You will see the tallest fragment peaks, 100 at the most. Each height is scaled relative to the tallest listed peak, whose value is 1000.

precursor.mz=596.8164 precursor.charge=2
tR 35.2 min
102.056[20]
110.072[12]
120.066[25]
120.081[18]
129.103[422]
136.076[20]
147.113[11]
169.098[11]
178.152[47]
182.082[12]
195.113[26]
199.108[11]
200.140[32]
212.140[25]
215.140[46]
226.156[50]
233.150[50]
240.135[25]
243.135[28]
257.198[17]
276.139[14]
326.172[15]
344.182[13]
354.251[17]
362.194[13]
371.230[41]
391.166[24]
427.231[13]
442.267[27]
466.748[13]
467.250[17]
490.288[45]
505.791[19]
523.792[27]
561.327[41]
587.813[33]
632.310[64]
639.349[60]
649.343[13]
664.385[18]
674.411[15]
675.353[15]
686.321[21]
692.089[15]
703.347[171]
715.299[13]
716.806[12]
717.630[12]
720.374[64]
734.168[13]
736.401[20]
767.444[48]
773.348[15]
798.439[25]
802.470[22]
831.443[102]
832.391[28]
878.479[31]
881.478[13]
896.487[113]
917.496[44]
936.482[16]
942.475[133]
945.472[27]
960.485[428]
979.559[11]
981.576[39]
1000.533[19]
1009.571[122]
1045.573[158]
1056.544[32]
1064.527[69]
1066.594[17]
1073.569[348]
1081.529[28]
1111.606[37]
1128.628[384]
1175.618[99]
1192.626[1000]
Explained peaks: 1192.626 precursor; 960.485 b8; 1073.569 b9; 703.347 b6; 1045.573 a9; 942.475 b8-H2O; 1009.571 b9-CH4SO; 896.487 b8-CH4SO; 831.443 b7; 1064.527 y9; 632.310 b5; 639.349 b6-CH4SO; 233.150 y2; 767.444 b7-CH4SO; 215.140 y2-H2O; 490.288 y4; 917.496 y8; 561.327 y5; 371.230 int KEL; 587.813 precursor-H2O^2; 1056.544 b9-NH3; 442.267 int LAKE; 120.066 y1; 212.140 b2-CH4SO; 391.166 b3; 802.470 y7; 686.321 b6-NH3; 102.056 y1-H2O; 1000.533 y9-CH4SO; 675.353 a6; 674.411 y6; 276.139 b2; 344.182 y3-H2O; 362.194 y3
Suggested sequence: KM[Oxidation]DQLAKELT
Certainty: almost certain, 99%
Error: +1.1 ppm | Share of listed intensity explained: 65% | Source protein: Chromogranin-A (CHGA, P10645) | Taxon: Homo sapiens | Order taken from the database: none

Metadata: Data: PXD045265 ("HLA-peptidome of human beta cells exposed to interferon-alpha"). Sample source (organism): Homo sapiens. Sample conditions: strain: ECN90 beta-cell line; material: pancreatic beta cells; treatment: interferon-alpha; fraction: odd HPLC fractions pool. Data were acquired on peptides that had not been treated with a protease. The mass spectrometer used for acquisition was Q Exactive HF.